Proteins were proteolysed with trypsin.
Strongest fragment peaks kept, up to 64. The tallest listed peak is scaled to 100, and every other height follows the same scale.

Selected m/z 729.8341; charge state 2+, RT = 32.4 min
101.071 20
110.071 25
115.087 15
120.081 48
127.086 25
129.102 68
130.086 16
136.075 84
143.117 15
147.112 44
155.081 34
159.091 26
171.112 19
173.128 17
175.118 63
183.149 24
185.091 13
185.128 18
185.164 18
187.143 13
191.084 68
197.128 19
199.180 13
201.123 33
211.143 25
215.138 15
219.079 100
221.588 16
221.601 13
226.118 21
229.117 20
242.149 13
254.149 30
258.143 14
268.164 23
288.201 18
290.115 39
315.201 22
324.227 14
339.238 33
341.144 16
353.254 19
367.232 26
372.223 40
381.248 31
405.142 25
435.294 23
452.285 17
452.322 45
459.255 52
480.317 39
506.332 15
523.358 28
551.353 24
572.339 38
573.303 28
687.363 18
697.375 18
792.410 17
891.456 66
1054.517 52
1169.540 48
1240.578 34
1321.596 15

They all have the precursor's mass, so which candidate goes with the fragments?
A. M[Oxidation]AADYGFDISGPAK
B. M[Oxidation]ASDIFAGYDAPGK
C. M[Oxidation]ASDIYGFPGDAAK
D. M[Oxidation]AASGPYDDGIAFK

Candidate A: M[Oxidation]AADYGFDISGPAK. The matched b and y ions number 13 for A, 4 for B, 3 for C and 5 for D.

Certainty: confident
Annotated peaks: {"F immonium": 120.08, "y1-H2O": 129.10, "y1-NH3": 130.09, "Y immonium": 136.08, "y1": 147.11, "b2-CH4SO": 155.08, "a2": 191.08, "y2-NH3": 201.12, "b2": 219.08, "b3-CH4SO": 226.12, "internal DI": 229.12, "internal ISG": 258.14, "b3": 290.12, "y3": 315.20, "b4-CH4SO": 341.14, "y4": 372.22, "b4": 405.14, "y5": 459.26, "y6": 572.34, "y7": 687.36, "y9": 891.46, "y10": 1054.52, "y11": 1169.54, "y12": 1240.58}